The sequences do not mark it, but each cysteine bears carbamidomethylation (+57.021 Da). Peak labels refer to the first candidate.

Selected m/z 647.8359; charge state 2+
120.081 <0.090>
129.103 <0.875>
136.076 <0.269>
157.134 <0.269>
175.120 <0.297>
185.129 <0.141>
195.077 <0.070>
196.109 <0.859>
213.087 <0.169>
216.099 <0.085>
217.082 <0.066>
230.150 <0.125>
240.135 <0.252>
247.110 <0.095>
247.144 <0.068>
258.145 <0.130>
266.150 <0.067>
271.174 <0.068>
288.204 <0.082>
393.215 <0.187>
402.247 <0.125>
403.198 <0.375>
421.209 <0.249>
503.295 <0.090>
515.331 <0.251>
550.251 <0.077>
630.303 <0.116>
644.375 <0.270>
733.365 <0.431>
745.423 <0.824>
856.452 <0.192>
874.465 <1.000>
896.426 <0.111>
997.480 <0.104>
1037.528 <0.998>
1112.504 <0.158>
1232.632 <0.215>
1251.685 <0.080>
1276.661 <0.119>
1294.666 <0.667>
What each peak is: y1 175.120 | y2 288.204 | y3 402.247 | y4 515.331 | y5 644.375 | y6 745.423 | y7 874.465 | y8 1037.528 | b2 258.145 | b3 421.209 | b4 550.251 | y2-NH3 271.174 | y7-H2O 856.452 | b2-H2O 240.135 | b3-H2O 403.198 | a2 230.150 | a3 393.215 | precursor 1294.666 | imm(Y) 136.076
Proposed peptide: [+27.9949]-TKYETELNLR
Match confidence: fairly high, 85%
Alternatives: T[+27.9949]KYETELNLR [very low, 5%]
Same sequence; the site is what is uncertain.
Matched intensity: 60%
From protein: Keratin, type I cytoskeletal 14 (KRT14, P02533)
Protein positions: 202-211
Protein's organism: Homo sapiens
Neutral mass: 1293.657 Da
Residues whose order the peaks leave open: T1-K2

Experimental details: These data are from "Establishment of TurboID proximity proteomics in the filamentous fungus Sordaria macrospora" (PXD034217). The sample under study is from Sordaria macrospora. The sample: material: mycelium; medium: Sordaria Westergaard's medium with 50 nM biotin and 40 mg/L arginine; time: 4 days growth; treatment: biotin boost 10 µM, 30 min; extract: biotin affinity purification (Strep-Tactin). The peptides come from proteins digested with trypsin. Acquired on Q Exactive HF. Fragment m/z values are singly charged equivalents where a charge could be assigned, and as recorded otherwise.